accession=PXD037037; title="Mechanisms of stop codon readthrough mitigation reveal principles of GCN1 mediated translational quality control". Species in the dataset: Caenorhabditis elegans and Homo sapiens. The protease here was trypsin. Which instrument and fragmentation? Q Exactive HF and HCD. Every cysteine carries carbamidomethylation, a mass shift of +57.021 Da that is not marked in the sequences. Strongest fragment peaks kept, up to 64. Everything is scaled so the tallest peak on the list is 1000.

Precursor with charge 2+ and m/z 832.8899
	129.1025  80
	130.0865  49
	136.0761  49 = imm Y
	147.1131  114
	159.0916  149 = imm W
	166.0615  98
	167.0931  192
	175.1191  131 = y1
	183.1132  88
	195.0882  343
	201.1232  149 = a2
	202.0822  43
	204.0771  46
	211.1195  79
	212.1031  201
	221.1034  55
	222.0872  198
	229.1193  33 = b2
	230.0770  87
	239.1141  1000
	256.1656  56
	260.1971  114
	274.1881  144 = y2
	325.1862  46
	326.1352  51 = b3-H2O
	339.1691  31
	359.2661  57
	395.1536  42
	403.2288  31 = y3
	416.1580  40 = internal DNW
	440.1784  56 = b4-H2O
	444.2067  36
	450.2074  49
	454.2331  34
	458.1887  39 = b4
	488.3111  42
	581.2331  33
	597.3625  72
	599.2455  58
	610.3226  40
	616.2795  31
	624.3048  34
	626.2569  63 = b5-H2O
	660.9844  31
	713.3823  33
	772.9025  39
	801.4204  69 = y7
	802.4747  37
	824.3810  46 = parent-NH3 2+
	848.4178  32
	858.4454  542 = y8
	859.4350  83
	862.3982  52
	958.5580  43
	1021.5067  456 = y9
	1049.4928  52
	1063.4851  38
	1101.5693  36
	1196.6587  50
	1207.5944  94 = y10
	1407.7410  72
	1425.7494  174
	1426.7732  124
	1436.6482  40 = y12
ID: EVDNWYGGNNLEVR 99%
PTMs: none
Formula: C72H105N21O25
Calculated mass: 1663.7590 Da
Mass error: +3.7 ppm
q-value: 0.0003
Taxon: Caenorhabditis elegans
Order not fixed by the main ion series: E1-V2, D3-N4, G8-L11